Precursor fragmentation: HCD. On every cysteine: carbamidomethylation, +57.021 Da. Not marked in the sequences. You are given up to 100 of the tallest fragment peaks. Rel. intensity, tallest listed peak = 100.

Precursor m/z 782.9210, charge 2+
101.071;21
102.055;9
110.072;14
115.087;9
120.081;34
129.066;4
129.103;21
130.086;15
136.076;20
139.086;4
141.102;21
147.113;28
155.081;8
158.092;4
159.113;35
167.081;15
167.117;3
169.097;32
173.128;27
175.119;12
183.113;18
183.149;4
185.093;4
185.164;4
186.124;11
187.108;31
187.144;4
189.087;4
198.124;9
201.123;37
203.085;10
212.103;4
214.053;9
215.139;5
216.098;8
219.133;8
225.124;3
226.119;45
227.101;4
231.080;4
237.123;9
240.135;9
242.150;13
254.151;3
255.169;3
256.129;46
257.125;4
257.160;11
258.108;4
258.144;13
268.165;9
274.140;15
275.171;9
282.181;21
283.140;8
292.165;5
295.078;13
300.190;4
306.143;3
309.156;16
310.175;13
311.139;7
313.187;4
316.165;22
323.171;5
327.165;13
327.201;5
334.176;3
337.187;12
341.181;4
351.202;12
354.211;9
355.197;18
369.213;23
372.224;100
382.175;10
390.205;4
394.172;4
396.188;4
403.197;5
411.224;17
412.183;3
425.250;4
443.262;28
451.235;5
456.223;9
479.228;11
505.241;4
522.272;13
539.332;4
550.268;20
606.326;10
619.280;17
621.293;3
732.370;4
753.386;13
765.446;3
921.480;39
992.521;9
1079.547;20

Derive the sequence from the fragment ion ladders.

Precursor at m/z 782.9210 and 2+, hence neutral mass 1563.827 Da.

y series read C-terminus first; origin at water plus a proton (19.018):
y1 147.113: +128.095 = K
y2 275.171: +128.058 = Q
y3 372.224: +97.053 = P
y4 443.262: +71.038 = A
y5 606.326: +163.064 = Y
y6 753.386: +147.060 = F
y8 921.480: +168.094 = perhaps A + P (order unknown)
y9 992.521: +71.041 = A
y10 1079.547: +87.026 = S
Final y -> MH+: 485.29 = an unresolved gap

b ladder as read from the N-terminus, with a proton (1.007) as the base:
b2 201.123: +200.116 = perhaps L/I + S, or T + V (order unknown)
b3 300.190: +99.067 = V

b 300.190 plus y 1079.547 differs from the neutral mass plus two protons by 186.11 = perhaps S + V (order unknown)

These steps get as far as [gap 200.116]V[gap 186.11]SA[gap 168.094]FYAPQK, leaving the gaps open.

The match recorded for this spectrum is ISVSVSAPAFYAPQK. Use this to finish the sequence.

200.116: IS, 200.116 by calculation
186.11: SV, 186.100 by calculation
168.094: PA, 168.090 by calculation
Total: 1563.830 Da calculated, 1563.827 Da from the precursor.

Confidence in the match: very high, 99%
Labelled peaks: {"y(1) +K": 147.113, "y(2) +Q": 275.171, "y(3) +P": 372.224, "y(4) +A": 443.262, "y(5) +Y": 606.326, "y(6) +F": 753.386, "y(8) +PA": 921.480, "y(9) +A": 992.521, "y(10) +S": 1079.547, "b(2) +IS": 201.123, "b(3) +V": 300.190, "y(1)-H2O": 129.103, "y(1)-NH3": 130.086, "y(2)-H2O": 257.160, "y(2)-NH3": 258.144, "y(3)-H2O": 354.211, "y(3)-NH3": 355.197, "y(4)-H2O": 425.250, "b(2)-H2O": 183.113, "b(3)-H2O": 282.181, "b(4)-H2O": 369.213, "a(2)": 173.128, "internal APA": 240.135, "internal SAP": 256.129, "internal SVS": 274.140, "internal PAF": 316.165, "internal SAPA": 327.165, "internal AFY": 382.175, "internal PAFY": 479.228, "internal PAFYA": 550.268, "imm. Q": 101.071, "imm. F": 120.081, "imm. Y": 136.076}